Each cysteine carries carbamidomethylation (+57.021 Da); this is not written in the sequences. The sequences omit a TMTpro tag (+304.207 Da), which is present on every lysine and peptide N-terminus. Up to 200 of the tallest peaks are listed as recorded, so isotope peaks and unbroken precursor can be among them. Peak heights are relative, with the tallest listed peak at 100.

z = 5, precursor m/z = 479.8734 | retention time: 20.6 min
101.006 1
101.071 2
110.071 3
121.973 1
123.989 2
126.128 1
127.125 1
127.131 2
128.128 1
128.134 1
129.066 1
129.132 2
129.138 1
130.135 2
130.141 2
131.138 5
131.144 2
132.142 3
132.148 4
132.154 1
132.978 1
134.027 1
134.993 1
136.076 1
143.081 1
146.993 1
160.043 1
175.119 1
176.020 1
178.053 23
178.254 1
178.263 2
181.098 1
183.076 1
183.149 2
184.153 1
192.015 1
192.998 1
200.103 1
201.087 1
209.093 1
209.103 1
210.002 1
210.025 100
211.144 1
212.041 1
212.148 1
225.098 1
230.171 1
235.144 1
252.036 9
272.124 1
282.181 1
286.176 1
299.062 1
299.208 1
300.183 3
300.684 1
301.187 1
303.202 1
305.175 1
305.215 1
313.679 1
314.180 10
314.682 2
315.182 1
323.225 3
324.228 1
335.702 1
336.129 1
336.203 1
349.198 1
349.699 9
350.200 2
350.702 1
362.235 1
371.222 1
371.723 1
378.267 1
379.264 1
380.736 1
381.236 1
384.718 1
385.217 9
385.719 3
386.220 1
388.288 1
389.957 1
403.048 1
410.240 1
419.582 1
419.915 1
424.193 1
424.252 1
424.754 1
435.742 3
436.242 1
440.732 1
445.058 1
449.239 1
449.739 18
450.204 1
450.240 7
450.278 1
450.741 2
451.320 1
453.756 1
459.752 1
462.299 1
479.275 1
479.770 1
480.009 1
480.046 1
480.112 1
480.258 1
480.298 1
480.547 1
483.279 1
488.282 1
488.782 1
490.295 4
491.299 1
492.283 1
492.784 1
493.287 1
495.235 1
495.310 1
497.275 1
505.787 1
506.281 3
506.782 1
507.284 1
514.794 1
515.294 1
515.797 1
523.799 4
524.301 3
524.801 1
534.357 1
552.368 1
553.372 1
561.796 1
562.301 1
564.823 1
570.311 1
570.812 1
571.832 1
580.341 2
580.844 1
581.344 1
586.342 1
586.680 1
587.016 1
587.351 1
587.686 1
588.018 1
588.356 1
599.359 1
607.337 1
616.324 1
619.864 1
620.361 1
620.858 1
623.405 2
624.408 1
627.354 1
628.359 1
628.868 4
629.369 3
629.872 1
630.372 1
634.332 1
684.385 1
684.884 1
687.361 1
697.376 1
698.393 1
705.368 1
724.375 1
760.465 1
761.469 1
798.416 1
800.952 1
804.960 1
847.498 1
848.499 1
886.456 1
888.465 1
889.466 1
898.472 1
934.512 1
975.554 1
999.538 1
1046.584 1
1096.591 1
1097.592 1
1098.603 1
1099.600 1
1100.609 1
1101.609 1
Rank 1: GQHAAEIQPLAQSHATK, 0.99
PTMs: only the fixed ones
Formula: C92[13C]14H173N27[15N]4O31
Theoretical neutral mass: 2394.3265 Da
Explained intensity: 46%
Backbone bonds with an ion: 16 of 16
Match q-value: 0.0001
Species: Mus musculus
Peaks accounted for: {"101.071": "Q immonium", "110.071": "H immonium", "126.128": "reporter", "127.125": "reporter", "127.131": "reporter", "128.128": "reporter", "128.134": "reporter", "129.132": "reporter", "129.138": "reporter", "130.135": "reporter", "130.141": "reporter", "131.138": "reporter", "131.144": "reporter", "132.142": "reporter", "132.148": "reporter", "132.154": "reporter", "272.124": "int(AAE)", "282.181": "int(PLA)", "303.202": "y3-H2O++", "305.175": "b3-H2O++", "305.215": "tag ion", "314.180": "b3++", "314.682": "b3++ iso1", "315.182": "b3++ iso2", "349.699": "b4++", "350.200": "b4++ iso1", "350.702": "b4++ iso2", "362.235": "b1", "380.736": "y4++", "381.236": "y4++ iso1", "385.217": "b5++", "385.719": "b5++ iso1", "386.220": "b5++ iso2", "410.240": "int(QPLA)", "419.582": "y9+++", "419.915": "y9+++ iso1", "424.193": "int(AQSH)", "424.252": "y5++", "424.754": "y5++ iso1", "440.732": "b6-H2O++", "449.739": "b6++", "450.240": "b6++ iso1", "450.741": "b6++ iso2", "451.320": "y1", "462.299": "a2", "488.282": "y6++", "488.782": "y6++ iso1", "490.295": "b2", "491.299": "b2 iso1", "497.275": "b7-H2O++", "506.281": "b7++", "506.782": "b7++ iso1", "507.284": "b7++ iso2", "514.794": "y7-H2O++", "515.294": "y7-H2O++ iso1", "515.797": "y7-H2O++ iso2", "523.799": "y7++", "524.301": "y7++ iso1", "524.801": "y7++ iso2", "534.357": "y2-H2O", "552.368": "y2", "553.372": "y2 iso1", "561.796": "b8-NH3++", "562.301": "b8-NH3++ iso1", "570.311": "b8++", "570.812": "b8++ iso1", "571.832": "y8-NH3++", "580.341": "y8++", "580.844": "y8++ iso1", "581.344": "y8++ iso2", "599.359": "a3", "619.864": "y9-H2O++", "620.361": "y9-H2O++ iso1", "620.858": "y9-H2O++ iso2", "623.405": "y3", "624.408": "y3 iso1", "627.354": "b3", "628.359": "b3 iso1", "628.868": "y9++", "629.369": "y9++ iso1", "629.872": "y9++ iso2", "630.372": "y9++ iso3", "634.332": "int(PLAQSH)", "684.385": "y10-NH3++", "684.884": "y10-NH3++ iso1", "698.393": "b4", "760.465": "y4", "761.469": "y4 iso1", "804.960": "y12-H2O++", "847.498": "y5", "848.499": "y5 iso1", "898.472": "b6", "975.554": "y6", "1046.584": "y7"}

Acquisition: Organism of origin: Mus musculus. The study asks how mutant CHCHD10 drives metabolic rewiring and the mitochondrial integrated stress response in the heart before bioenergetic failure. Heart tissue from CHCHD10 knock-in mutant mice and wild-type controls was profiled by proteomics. Conditions of this sample: material: heart. Digested with trypsin. Instrument: Orbitrap Fusion Lumos (fragmentation by HCD).